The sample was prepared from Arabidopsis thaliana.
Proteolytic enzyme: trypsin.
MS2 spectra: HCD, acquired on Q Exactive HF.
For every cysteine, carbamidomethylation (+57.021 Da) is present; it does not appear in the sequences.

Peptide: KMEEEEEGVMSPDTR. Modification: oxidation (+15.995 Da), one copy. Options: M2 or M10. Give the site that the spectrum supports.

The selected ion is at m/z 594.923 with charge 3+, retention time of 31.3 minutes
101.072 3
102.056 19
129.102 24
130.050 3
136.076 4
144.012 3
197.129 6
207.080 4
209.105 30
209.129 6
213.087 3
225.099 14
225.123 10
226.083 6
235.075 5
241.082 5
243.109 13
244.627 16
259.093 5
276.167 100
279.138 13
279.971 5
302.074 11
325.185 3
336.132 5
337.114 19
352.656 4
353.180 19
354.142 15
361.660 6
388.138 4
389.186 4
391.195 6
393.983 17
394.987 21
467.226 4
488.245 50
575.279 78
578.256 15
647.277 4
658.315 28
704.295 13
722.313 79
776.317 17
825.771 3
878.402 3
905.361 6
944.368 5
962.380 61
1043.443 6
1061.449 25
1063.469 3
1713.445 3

Checked against y6 at 722.313, b8 at 962.380 and b9 at 1061.449: M10 fits, no fit for M2. The modification resides on M10; written in full, KMEEEEEGVM[Oxidation]SPDTR.

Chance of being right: 99%
Interpreted peaks:
102.06: imm(E)
207.08: int. M[Oxidation]S-CO
213.09: int. PD
235.08: int. M[Oxidation]S
241.08: int. EE-H2O
244.63: y4^2
259.09: int. EE
276.17: y2
279.14: y5-H2O^2
352.66: y6-H2O^2
361.66: y6^2
388.14: int. EEE
389.19: b3
391.20: y3
488.25: y4
575.28: y5
647.28: b5
658.32: y6-CH4SO
704.30: y6-H2O
722.31: y6
776.32: b6
878.40: y8
905.36: b7
944.37: b8-H2O
962.38: b8
1043.44: b9-H2O
1061.45: b9